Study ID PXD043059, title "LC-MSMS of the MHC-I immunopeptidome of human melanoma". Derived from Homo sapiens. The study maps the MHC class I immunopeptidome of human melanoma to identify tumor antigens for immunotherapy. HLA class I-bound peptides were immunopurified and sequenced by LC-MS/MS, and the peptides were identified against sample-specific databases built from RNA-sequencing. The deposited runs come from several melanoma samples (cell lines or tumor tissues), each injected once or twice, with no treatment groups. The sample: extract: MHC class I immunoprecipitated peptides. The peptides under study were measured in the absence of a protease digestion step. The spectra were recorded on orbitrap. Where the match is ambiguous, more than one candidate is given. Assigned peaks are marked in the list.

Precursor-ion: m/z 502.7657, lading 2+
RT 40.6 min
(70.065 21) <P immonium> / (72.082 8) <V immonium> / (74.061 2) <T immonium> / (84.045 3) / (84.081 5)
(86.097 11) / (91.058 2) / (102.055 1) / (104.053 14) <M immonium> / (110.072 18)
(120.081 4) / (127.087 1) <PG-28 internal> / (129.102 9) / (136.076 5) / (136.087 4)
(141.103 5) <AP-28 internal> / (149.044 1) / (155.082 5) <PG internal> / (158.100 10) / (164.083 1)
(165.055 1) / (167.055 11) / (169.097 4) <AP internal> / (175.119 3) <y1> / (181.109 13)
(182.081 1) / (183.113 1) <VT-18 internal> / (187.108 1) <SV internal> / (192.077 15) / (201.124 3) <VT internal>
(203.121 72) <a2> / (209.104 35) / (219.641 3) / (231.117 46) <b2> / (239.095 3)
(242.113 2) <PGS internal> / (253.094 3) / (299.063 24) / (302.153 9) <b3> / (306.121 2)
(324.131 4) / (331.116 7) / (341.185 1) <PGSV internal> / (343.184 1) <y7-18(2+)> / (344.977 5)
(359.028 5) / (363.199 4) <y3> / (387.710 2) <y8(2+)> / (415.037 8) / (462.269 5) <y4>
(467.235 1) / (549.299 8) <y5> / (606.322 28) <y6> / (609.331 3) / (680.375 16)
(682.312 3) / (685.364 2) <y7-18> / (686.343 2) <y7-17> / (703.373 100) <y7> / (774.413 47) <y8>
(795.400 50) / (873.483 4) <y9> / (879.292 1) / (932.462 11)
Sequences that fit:
1. MVAPGSVTSR | 99%
Modifications: none
Molecular formula: C41H73N13O14S
Matched intensity: 57%
Bond coverage: 8 of 9
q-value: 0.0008
Protein match: DnaJ homolog subfamily C member 3 (DNAJC3, Q13217)
Observed mass: 1003.517 Da
Order not fixed by the main ion series: T8-S9